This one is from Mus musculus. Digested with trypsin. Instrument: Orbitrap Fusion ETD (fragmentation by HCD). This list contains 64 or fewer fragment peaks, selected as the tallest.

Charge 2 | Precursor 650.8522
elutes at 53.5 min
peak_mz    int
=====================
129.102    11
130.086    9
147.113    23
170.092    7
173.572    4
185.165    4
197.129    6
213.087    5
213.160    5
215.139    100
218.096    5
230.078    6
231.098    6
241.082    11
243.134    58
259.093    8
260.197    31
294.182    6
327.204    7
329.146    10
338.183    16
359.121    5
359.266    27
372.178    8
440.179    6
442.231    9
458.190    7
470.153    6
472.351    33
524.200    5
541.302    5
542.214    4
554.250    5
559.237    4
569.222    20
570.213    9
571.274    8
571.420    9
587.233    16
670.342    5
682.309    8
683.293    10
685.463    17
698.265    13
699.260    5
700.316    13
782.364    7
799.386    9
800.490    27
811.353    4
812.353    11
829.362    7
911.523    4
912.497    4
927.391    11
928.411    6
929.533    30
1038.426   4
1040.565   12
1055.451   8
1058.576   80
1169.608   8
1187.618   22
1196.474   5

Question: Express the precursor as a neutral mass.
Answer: The calculation (m/z − 1.00728) × 2 returns 1299.690 Da.

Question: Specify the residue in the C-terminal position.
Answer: Lysine, written K.

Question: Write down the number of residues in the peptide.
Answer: Residues: 11.

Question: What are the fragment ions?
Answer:
* 147.11 = y1 +K
* 260.20 = y2 +L
* 359.27 = y3 +V
* 472.35 = y4 +L
* 571.42 = y5 +V
* 685.46 = y6 +N
* 800.49 = y7 +D
* 929.53 = y8 +E
* 1058.58 = y9 +E
* 1187.62 = y10 +E
* 243.13 = b2 +LE
* 372.18 = b3 +E
* 829.36 = b7
* 129.10 = y1-H2O
* 130.09 = y1-NH3
* 911.52 = y8-H2O
* 1040.57 = y9-H2O
* 1169.61 = y10-H2O
* 811.35 = b7-H2O
* 215.14 = a2
* 185.17 = int(VL-CO)
* 213.16 = int(VL)
* 230.08 = int(DN)
* 231.10 = int(EE-CO)
* 241.08 = int(EE-H2O)
* 259.09 = int(EE)
* 327.20 = int(NVL)
* 329.15 = int(DNV)
* 359.12 = int(EDN)
* 442.23 = int(DNVL)
* 458.19 = int(EDNV)

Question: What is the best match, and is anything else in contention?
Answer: LEEEDNVLVLK - 99%

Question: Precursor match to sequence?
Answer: Calculated m/z: 650.8534; error: -1.8 ppm.